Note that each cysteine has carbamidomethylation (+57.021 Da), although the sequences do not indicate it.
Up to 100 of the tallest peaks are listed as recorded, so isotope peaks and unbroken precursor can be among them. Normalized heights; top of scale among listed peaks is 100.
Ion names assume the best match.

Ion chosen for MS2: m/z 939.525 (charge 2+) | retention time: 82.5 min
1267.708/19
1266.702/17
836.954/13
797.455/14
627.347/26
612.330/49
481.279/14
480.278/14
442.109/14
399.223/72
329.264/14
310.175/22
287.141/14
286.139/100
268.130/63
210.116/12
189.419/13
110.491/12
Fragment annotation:
310.175,y2 +YK
480.278,y4 +GL
627.347,y5 +F
797.455,y7 +GL
1266.702,y11
286.139,b3 +[+27.9949]-VSA
399.223,b4 +L
612.330,b6 +NV
268.130,b3-H2O
287.141,b3 isotope
1267.708,y11 isotope
Call: [+27.9949]-VSALNVLQDLGLFGLYK [low, 40%]
Precursor neutral mass: 1877.035 Da

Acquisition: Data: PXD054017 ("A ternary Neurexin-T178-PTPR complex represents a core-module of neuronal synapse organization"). Organisms in this study: Mus musculus and Rattus norvegicus. Digested with trypsin.